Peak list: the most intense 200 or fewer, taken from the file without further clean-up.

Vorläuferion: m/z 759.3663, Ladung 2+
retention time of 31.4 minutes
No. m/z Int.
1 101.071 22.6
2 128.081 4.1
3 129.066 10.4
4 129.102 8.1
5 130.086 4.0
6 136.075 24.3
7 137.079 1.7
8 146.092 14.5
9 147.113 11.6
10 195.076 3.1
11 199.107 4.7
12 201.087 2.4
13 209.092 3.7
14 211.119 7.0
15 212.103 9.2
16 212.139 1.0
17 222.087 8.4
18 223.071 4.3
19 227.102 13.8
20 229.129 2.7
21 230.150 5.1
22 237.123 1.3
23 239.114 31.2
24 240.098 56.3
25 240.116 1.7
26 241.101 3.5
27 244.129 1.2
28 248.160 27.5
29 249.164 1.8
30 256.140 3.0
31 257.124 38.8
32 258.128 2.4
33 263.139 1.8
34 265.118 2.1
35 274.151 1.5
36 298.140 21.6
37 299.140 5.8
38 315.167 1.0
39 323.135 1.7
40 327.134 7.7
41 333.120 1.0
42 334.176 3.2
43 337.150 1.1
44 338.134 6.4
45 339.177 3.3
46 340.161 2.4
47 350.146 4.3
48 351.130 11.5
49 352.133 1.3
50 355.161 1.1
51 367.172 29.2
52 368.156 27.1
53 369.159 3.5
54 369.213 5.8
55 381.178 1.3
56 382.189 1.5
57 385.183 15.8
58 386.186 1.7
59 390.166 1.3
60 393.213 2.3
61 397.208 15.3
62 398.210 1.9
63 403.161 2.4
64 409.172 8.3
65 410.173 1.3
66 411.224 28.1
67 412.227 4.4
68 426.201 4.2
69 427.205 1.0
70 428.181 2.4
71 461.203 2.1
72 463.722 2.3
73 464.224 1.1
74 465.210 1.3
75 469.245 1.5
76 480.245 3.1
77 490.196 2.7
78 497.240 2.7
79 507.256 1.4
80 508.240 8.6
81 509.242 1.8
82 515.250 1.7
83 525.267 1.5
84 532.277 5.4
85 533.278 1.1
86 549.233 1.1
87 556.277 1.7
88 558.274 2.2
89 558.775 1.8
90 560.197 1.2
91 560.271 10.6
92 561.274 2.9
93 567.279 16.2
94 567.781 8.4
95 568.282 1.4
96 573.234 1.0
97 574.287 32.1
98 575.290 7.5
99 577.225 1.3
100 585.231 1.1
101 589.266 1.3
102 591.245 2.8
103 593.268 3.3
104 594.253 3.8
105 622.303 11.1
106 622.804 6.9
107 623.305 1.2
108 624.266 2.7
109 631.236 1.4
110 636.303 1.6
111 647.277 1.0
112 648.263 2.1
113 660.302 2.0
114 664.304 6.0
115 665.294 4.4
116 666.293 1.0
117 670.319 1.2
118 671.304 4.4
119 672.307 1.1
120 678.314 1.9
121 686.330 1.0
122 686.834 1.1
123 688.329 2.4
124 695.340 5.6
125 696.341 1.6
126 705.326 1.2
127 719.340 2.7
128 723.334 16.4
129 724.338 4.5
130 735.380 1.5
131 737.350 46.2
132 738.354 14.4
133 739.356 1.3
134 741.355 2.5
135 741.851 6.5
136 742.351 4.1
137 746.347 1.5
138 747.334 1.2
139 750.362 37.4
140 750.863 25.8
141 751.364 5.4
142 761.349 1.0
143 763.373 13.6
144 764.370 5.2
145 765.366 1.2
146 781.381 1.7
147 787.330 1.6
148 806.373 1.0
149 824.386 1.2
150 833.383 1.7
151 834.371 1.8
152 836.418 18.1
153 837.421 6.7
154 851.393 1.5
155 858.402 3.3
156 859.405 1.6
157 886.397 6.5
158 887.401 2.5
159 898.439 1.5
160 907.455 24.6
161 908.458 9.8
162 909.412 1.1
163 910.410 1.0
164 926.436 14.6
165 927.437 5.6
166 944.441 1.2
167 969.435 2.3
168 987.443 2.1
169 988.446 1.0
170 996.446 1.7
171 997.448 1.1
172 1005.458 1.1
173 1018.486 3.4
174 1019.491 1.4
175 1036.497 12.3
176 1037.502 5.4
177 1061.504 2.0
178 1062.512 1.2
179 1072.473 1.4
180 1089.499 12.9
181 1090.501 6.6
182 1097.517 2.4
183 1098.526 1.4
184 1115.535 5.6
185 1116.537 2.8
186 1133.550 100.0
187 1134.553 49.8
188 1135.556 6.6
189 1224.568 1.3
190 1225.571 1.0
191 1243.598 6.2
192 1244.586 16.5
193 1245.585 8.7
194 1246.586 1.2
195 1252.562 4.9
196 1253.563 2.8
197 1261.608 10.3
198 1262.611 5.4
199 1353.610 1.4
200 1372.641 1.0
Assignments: 101.071 = a(1) | 129.102 = y(1)-H2O | 130.086 = y(1)-NH3 | 136.075 = imm. Y | 137.079 = imm. Y iso1 | 147.113 = y(1) | 199.107 = PE-CO internal | 201.087 = EA internal | 209.092 = PE-H2O internal | 227.102 = PE internal | 229.129 = a(2) | 230.150 = y(2)-H2O | 237.123 = YT-CO internal | 239.114 = b(2)-H2O | 240.098 = b(2)-NH3 | 240.116 = b(2)-H2O iso1 | 241.101 = b(2)-NH3 iso1 | 248.160 = y(2) | 249.164 = y(2) iso1 | 257.124 = b(2) | 258.128 = b(2) iso1 | 263.139 = VY internal | 265.118 = YT internal | 298.140 = PEA internal | 299.140 = YY-CO internal | 327.134 = YY internal | 334.176 = AVY internal | 337.150 = QPE-H2O internal | 355.161 = QPE internal | 367.172 = b(3)-H2O | 368.156 = b(3)-NH3 | 369.159 = b(3)-NH3 iso1 | 385.183 = b(3) | 386.186 = b(3) iso1 | 393.213 = y(3)-H2O | 397.208 = PEAV internal | 398.210 = PEAV internal iso1 | 410.173 = YYT-H2O internal | 411.224 = y(3) | 412.227 = y(3) iso1 | 426.201 = VYY internal | 427.205 = VYY internal iso1 | 428.181 = YYT internal | 465.210 = b(4)-NH3 | 490.196 = YYY internal | 497.240 = AVYY internal | 556.277 = y(4)-H2O | 558.274 = y(9)-H2O 2+ | 558.775 = y(9)-H2O 2+ iso1 | 560.271 = PEAVY internal | 561.274 = PEAVY internal iso1 | 567.279 = y(9) 2+ | 567.781 = y(9) 2+ iso1 | 568.282 = y(9) 2+ iso2 | 574.287 = y(4) | 575.290 = y(4) iso1 | 589.266 = VYYY internal | 591.245 = YYYT internal | 593.268 = b(5)-H2O | 594.253 = b(5)-NH3 | 622.303 = y(10)-H2O 2+ | 622.804 = y(10)-H2O 2+ iso1 | 623.305 = y(10)-H2O 2+ iso2 | 664.304 = b(6)-H2O | 665.294 = b(6)-NH3 | 666.293 = b(6)-NH3 iso1 | 686.330 = y(11)-H2O 2+ | 686.834 = y(11)-H2O 2+ iso1 | 695.340 = y(11) 2+ | 719.340 = y(5)-H2O | 723.334 = PEAVYY internal | 724.338 = PEAVYY internal iso1 | 737.350 = y(5) | 738.354 = y(5) iso1 | 739.356 = y(5) iso2 | 750.362 = parent-H2O 2+ | 750.863 = parent-H2O 2+ iso1 | 751.364 = parent-H2O 2+ iso2 | 763.373 = b(7)-H2O | 764.370 = b(7)-H2O iso1 | 781.381 = b(7) | 836.418 = y(6) | 837.421 = y(6) iso1 | 907.455 = y(7) | 908.458 = y(7) iso1 | 926.436 = b(8)-H2O | 927.437 = b(8)-H2O iso1 | 944.441 = b(8) | 1018.486 = y(8)-H2O | 1019.491 = y(8)-H2O iso1 | 1036.497 = y(8) | 1037.502 = y(8) iso1 | 1089.499 = b(9)-H2O | 1090.501 = b(9)-H2O iso1 | 1115.535 = y(9)-H2O | 1116.537 = y(9)-H2O iso1 | 1133.550 = y(9) | 1134.553 = y(9) iso1 | 1135.556 = y(9) iso2 | 1243.598 = y(10)-H2O | 1244.586 = y(10)-NH3 | 1245.585 = y(10)-NH3 iso1 | 1246.586 = y(10)-NH3 iso2 | 1252.562 = b(10)-H2O | 1253.563 = b(10)-H2O iso1 | 1261.608 = y(10) | 1262.611 = y(10) iso1 | 1353.610 = b(11)-H2O | 1372.641 = y(11)-NH3
Possible peptides:
1. QQQPEAVYYYTK [0.99]
PTMs: none
Mass error: -1.2 ppm
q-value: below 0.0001
Order taken from the database: none

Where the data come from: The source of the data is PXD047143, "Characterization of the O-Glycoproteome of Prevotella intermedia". The biological material was derived from Prevotella intermedia ATCC 25611 = DSM 20706. Sample conditions: strain: ATCC 25611. Cleavage enzyme: trypsin. MS instrument: Orbitrap Fusion Lumos.